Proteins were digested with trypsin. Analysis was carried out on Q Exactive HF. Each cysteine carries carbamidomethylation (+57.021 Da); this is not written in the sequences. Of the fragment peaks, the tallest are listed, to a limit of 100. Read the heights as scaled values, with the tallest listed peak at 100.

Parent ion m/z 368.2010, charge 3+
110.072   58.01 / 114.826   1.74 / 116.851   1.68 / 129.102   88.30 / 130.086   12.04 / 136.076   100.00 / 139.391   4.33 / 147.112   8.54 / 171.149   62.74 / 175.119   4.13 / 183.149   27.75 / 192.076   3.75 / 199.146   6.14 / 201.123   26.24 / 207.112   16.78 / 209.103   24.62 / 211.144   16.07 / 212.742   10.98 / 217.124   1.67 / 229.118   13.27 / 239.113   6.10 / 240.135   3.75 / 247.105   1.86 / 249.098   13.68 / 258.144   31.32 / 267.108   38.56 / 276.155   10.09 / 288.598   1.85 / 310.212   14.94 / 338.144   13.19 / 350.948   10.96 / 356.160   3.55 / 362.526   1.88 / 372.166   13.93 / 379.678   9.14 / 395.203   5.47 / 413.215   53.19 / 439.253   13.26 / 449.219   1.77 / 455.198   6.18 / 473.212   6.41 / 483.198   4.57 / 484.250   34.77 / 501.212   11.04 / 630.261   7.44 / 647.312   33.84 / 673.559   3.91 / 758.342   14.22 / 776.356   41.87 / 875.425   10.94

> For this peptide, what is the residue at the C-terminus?
Lysine, K.

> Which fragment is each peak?
y1 (147.112); y2 (276.155); y3 (413.215); y3++ (207.112); y4 (484.250); y5 (647.312); y6 (776.356); y7 (875.425); y1-H2O (129.102); y1-NH3 (130.086); y2-H2O (258.144); y3-H2O (395.203); y6-H2O (758.342); y6-H2O++ (379.678); b2-NH3 (211.144); b3-NH3 (310.212); b4-NH3 (439.253); p-NH3+++ (362.526); internal VV-CO (171.149); internal VV (199.146); internal VE-CO (201.123); internal AH (209.103); internal VE (229.118); internal HE-CO (239.113); internal HE-H2O (249.098); internal HE (267.108); internal AHE (338.144); internal YAH (372.166); internal EYAH (501.212); H immonium (110.072); Y immonium (136.076)

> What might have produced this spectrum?
1) KVVEYAHEK (confident)

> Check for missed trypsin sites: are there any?
The count is 1, after K1.

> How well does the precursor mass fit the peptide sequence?
Calculation gives m/z 368.2012, hence an error of -0.6 ppm.